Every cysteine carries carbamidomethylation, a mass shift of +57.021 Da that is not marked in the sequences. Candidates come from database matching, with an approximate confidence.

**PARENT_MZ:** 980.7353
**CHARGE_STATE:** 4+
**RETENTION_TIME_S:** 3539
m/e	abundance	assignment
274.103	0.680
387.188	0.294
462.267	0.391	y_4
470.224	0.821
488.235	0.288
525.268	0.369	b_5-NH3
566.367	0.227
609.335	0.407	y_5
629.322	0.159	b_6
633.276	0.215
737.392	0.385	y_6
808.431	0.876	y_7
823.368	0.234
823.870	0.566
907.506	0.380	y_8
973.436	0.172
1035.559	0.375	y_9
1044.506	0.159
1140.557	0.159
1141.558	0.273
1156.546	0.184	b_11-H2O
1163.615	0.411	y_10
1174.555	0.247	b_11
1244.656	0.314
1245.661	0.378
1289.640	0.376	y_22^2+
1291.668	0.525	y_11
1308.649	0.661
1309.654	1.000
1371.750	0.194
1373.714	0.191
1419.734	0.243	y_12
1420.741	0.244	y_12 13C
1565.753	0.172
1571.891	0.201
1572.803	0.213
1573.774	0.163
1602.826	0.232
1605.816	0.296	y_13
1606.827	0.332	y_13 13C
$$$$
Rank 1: QSVNISLSGCQPAPEGYSPTLQWQQQQVAQFSTVR
Conf.: high
Mods: only the fixed ones
Molecular formula: C170H263N49O56S
Monoisotopic mass: 3918.8959 Da
Error: +4.1 ppm
Bond coverage: 13 of 34
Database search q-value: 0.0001
Protein match: Gem-associated protein 2 (GEMIN2, O14893)
Location: 80-114
Taxon: Homo sapiens
Measured neutral mass: 3918.912 Da
Order taken from the database: Q1-S6, L7-Q11, P12-A13, P14-Q22, S32-R35

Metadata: Sample organism: Homo sapiens. Paclitaxel-arrested 293T cells lysed, anti-FLAG immunoprecipitation, SDS-PAGE, in-gel tryptic digestion; nano-LC C18 120 min gradient, Q Exactive HF-X DDA, ion trap CID MS/MS; Sequest HT/Proteome Discoverer and SAINT scoring. Conditions of this sample: strain: HEK293T; material: cells; treatment: paclitaxel (mitotic arrest); time: mitosis; medium: DMEM with 10% fetal bovine serum; extract: anti-FLAG immunoprecipitation, in-gel digest. Cleaved with trypsin. Fragmentation was done with HCD.